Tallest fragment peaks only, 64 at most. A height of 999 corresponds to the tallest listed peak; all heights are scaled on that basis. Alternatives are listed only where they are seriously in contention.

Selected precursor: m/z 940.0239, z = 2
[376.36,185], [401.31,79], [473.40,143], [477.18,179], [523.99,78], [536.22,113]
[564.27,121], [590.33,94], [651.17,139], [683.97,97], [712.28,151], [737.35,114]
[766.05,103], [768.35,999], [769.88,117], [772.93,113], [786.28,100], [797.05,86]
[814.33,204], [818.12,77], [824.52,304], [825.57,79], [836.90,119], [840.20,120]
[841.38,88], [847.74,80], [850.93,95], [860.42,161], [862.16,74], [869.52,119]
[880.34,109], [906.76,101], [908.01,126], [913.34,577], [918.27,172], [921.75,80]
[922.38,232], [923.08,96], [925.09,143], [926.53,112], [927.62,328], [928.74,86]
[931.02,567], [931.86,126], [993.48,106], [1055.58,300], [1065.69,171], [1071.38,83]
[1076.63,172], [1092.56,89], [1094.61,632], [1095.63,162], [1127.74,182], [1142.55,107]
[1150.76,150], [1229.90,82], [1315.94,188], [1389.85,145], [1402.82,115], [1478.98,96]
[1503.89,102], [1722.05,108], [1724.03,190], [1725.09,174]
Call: [TMT6plex]-GNYSYLQSFLTK[TMT6plex]
Estimated confidence: very high
Modified residues: a TMT 6/10/11-plex tag on the N-terminus and a TMT 6/10/11-plex tag on K12 | Calculated mass: 1878.0293 Da | Mass error: +2.1 ppm | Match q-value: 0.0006 | Protein: COP9 signalosome complex subunit 1 (PAPYR_806, A0ABQ8UWF7) | Position in protein: 199-210 | Taxon: Paratrimastix pyriformis | Precursor neutral mass: 1878.033 Da | Peptide ends: one end was not made by the enzyme
Interpreted peaks: 376.36 is y1, 401.31 is b2, 477.18 is y2 or y6^2, 536.22 is a3, 564.27 is b3, 590.33 is y3, 651.17 is b4, 737.35 is y4, 797.05 is y11^2, 814.33 is b5, 824.52 is y5, 825.57 is y5 iso1, 927.62 is b6, 928.74 is b6 iso1, 931.02 is precursor-H2O^2, 1055.58 is b7, 1065.69 is y7, 1142.55 is b8, 1315.94 is y9, 1402.82 is b10, 1478.98 is y10, 1503.89 is b11

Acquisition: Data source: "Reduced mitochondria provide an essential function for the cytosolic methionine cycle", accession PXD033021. The biological material was derived from Paratrimastix pyriformis. Sample details: material: cells; tmt channels: differential centrifugation subcellular fractions (LOPIT). Proteins were digested with trypsin. Spectra were recorded on Orbitrap Fusion using CID fragmentation. Fragment m/z values are accurate only to about 0.5.